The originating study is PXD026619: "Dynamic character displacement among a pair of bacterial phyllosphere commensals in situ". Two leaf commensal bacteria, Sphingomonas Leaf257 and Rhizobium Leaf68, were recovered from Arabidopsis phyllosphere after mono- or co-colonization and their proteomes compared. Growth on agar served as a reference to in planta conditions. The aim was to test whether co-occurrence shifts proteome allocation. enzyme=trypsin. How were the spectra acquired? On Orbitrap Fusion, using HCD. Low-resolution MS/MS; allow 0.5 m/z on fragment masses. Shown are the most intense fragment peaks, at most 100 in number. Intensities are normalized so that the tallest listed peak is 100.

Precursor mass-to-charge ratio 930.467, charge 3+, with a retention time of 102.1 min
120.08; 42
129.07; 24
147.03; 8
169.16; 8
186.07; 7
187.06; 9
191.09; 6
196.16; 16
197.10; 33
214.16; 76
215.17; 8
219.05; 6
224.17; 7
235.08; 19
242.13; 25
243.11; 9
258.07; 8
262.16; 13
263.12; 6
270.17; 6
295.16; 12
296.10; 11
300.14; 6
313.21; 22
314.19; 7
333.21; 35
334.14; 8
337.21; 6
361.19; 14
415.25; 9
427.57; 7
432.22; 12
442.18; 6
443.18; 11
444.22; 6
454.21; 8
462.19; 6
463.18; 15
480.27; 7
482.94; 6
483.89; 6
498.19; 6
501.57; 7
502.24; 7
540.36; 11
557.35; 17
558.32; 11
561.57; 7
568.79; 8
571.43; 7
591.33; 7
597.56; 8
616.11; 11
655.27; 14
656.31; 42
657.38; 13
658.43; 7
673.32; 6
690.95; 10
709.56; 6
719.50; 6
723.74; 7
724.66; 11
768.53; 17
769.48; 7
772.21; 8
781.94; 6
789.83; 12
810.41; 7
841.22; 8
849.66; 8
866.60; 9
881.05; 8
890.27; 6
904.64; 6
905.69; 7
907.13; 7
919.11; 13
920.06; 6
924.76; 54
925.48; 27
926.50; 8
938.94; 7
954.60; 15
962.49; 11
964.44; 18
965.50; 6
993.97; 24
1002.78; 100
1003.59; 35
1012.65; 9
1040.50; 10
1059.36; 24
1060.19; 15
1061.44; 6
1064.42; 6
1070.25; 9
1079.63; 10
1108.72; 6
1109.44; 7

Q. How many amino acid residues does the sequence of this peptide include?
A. It contains 24 residues.

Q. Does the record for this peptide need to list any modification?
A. No modifications to list.

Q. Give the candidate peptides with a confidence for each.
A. QIAFNVIPHIDSFLDDGSTKEEWK
Estimated confidence: 99%
Competing matches: none

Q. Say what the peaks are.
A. y1 147.03; y2 333.21; y3 462.19; y4 591.33; y7²⁺ 454.21; y8 964.44; y9 1079.63; y9²⁺ 540.36; y17²⁺ 1002.78; y18²⁺ 1059.36; y19²⁺ 1108.72; b2 242.13; b3 313.21; b6 673.32; y1-H2O 129.07; b2-H2O 224.17; b3-H2O 295.16; b4-NH3 443.18; b5-NH3 557.35; b6-H2O 655.27; b6-NH3 656.31; b7-H2O 768.53; a2 214.16; a4 432.22; precursor-H2O³⁺ 924.76; immonium F 120.08; b6-NH3 M+1 657.38; y8 M+1 965.50

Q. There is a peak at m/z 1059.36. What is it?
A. The peak at m/z 1059.36 is y18²⁺: the last 18 residues (IPHIDSFLDDGSTKEEWK), charge 2+.